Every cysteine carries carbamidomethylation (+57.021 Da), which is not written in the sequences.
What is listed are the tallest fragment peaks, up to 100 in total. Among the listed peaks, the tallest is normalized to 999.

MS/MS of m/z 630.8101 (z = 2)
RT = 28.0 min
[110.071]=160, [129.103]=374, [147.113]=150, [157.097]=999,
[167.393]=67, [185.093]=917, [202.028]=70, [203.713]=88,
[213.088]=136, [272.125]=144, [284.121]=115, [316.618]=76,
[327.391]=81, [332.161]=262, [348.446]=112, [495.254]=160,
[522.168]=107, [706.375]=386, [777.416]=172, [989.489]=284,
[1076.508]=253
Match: SPSPDAPAYVEK (0.90)
Modified residues: none
Molecular formula: C56H85N13O20
Calculated mass: 1259.6034 Da
Intensity explained: 78%
Cleavages seen: 5 of 11
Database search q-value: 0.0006
Neutral mass: 1259.606 Da
Order taken from the database: S1-P2, P4-D5, P7-E11
Peak annotations:
129.103,y1-H2O
147.113,y1
157.097,a2
185.093,b2
213.088,int PD
272.125,b3
332.161,int PAY
495.254,y9 2+
706.375,y6
777.416,y7
989.489,y9

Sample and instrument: The enzyme used for digestion was trypsin. Spectra were acquired on Q Exactive.